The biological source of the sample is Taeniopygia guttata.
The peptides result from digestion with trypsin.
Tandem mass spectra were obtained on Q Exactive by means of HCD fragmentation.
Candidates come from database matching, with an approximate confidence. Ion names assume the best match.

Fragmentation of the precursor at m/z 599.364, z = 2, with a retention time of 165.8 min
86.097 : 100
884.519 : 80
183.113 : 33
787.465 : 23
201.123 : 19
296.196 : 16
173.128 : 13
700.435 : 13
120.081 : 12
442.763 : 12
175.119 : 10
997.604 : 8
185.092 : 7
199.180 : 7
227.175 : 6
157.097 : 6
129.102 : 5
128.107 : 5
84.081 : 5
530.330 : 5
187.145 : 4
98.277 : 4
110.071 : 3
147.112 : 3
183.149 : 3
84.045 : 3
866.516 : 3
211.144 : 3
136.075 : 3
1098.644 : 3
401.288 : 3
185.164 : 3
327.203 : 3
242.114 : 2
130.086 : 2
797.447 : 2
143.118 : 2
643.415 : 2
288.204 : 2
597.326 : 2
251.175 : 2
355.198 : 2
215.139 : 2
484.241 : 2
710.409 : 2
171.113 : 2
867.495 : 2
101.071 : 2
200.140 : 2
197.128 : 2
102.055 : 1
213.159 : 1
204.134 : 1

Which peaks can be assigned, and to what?
y1 +R (175.12) | y2 +L (288.20) | y3 +I (401.29) | y4 +E (530.33) | y5 +L (643.42) | y6 +G (700.44) | y7 +S (787.47) | y8 +P (884.52) | y8++ (442.76) | y9 +L (997.60) | y10 +T (1098.64) | b2 +VT (201.12) | b8 (797.45) | y8-H2O (866.52) | y8-NH3 (867.50) | b2-H2O (183.11) | b3-H2O (296.20) | a2 (173.13) | internal GL-CO (143.12) | internal PS-CO (157.10) | internal GL (171.11) | internal LP-CO (183.15) | internal PS (185.09) | internal TL-CO (187.15) | internal TL-H2O (197.13) | internal IL-CO (199.18) | internal LP (211.14) | internal TL (215.14) | internal IL (227.18) | internal PSG (242.11) | internal LPSG (355.20) | internal PSGLE (484.24) | internal PSGLEI (597.33) | imm E-H2O (84.05) | imm L/I (86.10) | imm E (102.06)

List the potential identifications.
VTLPSGLEILR
Confidence: confident

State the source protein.
Mal, T cell differentiation protein 2 (MAL2, A0A674H3D5), residues 24 to 34.

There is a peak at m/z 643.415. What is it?
m/z 643.415, ion y5, the last 5 residues (LEILR), charge 1+.